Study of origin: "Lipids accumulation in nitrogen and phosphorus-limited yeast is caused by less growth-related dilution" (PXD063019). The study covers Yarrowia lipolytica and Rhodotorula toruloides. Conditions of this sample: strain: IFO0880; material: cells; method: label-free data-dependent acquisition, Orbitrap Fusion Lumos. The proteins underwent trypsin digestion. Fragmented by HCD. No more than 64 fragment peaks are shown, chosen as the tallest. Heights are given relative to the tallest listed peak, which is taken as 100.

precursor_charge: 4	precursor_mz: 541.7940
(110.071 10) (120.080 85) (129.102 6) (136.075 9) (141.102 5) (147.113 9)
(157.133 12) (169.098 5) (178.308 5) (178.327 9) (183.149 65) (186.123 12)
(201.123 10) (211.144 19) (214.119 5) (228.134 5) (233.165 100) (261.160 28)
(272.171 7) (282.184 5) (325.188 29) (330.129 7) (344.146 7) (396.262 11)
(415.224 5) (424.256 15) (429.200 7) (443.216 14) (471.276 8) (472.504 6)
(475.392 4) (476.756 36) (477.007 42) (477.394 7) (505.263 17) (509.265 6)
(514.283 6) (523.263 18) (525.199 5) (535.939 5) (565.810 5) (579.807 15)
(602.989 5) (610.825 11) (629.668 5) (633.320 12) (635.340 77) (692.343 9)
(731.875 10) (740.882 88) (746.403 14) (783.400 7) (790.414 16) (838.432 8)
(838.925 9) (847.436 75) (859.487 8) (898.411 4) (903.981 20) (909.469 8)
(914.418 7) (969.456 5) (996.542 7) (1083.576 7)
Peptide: FLPINVPYHSHLLQGATEK (high, 99%)
Modifications: none
Elemental formula: C101H154N26O27
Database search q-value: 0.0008
Residues the ladder does not order: F1-L2, P7-Y8, G15-E18
Identified fragments: 147.113 y1 +K; 505.263 y5; 633.320 y6 +Q; 746.403 y7 +L; 859.487 y8 +L; 996.542 y9 +H; 1083.576 y10 +S; 610.825 y11 2+ +H; 740.882 y13 2+ +PY; 790.414 y14 2+ +V; 847.436 y15 2+ +N; 903.981 y16 2+ +I; 602.989 y16 3+; 635.340 y17 3+ +P; 476.756 y17 4+; 261.160 b2 +FL; 129.102 y1-H2O; 731.875 y13-H2O 2+; 838.432 y15-H2O 2+; 838.925 y15-NH3 2+; 233.165 a2; 183.149 internal LP-CO; 186.123 internal NV-CO; 211.144 internal LP; 214.119 internal NV; 228.134 internal IN; 325.188 internal PIN; 424.256 internal PINV; 110.071 Imm-H; 120.080 Imm-F; 136.075 Imm-Y; 477.007 y17 4+ isotope